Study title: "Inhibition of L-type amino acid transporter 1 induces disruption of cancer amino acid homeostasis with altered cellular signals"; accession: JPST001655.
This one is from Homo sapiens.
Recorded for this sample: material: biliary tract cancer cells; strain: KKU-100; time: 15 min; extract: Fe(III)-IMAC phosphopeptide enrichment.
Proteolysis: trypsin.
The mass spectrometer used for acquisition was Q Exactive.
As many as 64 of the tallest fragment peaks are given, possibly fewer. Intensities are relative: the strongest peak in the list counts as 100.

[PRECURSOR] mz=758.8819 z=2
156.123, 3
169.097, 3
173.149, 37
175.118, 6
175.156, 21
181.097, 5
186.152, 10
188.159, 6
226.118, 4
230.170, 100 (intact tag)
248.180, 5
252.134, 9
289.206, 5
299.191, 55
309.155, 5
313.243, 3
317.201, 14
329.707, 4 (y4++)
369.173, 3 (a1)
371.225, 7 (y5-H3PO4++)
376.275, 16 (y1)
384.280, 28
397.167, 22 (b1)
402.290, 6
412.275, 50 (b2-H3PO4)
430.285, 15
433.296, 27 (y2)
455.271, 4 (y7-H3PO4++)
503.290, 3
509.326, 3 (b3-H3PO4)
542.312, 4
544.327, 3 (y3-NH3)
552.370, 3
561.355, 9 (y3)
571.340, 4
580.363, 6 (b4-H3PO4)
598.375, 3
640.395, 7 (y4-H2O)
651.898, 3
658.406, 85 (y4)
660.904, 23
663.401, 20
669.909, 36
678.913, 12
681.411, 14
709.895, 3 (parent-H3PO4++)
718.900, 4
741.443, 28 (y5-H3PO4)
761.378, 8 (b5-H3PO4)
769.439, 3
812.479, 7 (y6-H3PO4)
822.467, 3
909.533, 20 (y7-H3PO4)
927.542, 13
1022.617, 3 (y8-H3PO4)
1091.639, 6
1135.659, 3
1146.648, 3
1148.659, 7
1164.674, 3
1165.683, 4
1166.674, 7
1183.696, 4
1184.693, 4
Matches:
1. (tmt)-S(ph)LPAT(ph)PQGK(tmt), confident
Modifications: a TMT 6/10/11-plex tag on the N-terminus, phosphorylation on S1, phosphorylation on T5 and a TMT 6/10/11-plex tag on K9
Error: -0.8 ppm
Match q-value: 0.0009
From protein: Chromatin assembly factor 1 subunit A (CHAF1A, Q13111)
Precursor neutral mass: 1515.749 Da